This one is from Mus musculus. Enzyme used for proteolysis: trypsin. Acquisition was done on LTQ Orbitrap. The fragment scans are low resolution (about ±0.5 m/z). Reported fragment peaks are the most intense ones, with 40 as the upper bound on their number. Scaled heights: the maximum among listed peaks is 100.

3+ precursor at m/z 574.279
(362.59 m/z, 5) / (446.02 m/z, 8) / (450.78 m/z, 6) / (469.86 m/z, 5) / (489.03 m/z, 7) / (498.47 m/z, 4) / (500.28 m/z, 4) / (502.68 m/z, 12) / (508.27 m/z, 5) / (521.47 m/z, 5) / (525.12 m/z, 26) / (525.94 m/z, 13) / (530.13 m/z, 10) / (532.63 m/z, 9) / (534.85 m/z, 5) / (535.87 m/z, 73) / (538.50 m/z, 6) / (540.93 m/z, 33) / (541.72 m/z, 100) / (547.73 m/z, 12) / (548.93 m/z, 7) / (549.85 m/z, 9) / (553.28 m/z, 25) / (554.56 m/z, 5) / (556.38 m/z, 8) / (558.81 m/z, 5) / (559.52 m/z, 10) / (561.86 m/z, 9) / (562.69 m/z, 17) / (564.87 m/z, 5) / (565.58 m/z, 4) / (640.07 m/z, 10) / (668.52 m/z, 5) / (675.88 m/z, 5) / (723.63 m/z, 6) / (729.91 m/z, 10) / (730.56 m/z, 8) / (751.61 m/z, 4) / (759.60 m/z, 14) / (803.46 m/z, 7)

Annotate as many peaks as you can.
446.02 (y7(2+)), 450.78 (b8-H3PO4(2+)), 498.47 (y4), 530.13 (b5-NH3), 541.72 (parent-H3PO4(3+)), 723.63 (y6), 729.91 (y12(2+))

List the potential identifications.
M(+15.99)DGNLRQS(+79.97)PQLLPR
Confidence in the match: very high